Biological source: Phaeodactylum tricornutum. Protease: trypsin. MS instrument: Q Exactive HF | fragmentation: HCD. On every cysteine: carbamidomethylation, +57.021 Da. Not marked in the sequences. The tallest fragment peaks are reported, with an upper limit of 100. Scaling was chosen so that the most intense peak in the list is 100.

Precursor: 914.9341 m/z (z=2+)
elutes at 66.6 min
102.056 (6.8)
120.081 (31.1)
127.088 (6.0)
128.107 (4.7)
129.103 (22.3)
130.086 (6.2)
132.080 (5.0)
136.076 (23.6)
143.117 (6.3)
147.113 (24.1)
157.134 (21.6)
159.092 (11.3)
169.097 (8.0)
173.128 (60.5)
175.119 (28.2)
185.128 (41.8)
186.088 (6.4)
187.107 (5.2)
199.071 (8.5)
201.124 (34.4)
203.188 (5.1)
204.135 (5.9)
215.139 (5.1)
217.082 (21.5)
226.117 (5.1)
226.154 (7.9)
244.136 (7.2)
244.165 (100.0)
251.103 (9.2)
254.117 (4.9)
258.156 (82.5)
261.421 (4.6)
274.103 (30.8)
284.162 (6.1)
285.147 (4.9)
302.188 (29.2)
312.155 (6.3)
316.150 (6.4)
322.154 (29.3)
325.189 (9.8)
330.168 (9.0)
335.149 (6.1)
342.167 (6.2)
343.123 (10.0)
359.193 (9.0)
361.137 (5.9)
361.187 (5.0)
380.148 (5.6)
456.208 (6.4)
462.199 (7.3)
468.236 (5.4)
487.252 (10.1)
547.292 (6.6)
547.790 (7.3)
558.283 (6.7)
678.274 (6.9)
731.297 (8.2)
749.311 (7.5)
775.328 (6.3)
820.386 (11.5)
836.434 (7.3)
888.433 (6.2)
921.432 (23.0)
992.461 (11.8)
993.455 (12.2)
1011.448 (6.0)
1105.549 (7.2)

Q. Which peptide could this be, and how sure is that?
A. SLSGESYLATDFAGADPK [99%]

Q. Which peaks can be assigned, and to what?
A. imm(E) at 102.056, imm(F) at 120.081, y1-H2O+ at 129.103, y1-NH3+ at 130.086, imm(Y) at 136.076, y1+ at 147.113, a2+ at 173.128, b2+ at 201.124, y2-H2O+ at 226.154, y2+ at 244.165, SGE internal at 274.103, y3-NH3+ at 342.167, y3+ at 359.193, SGES internal at 361.137, ESY internal at 380.148, b5-H2O+ at 456.208, y5+ at 487.252, y6+ at 558.283, y8+ at 820.386, y9+ at 921.432, y10+ at 992.461, y11+ at 1105.549

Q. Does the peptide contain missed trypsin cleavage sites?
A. There are none.

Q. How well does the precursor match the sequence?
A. Referenced to the computed m/z of 914.9336, the error is +0.5 ppm.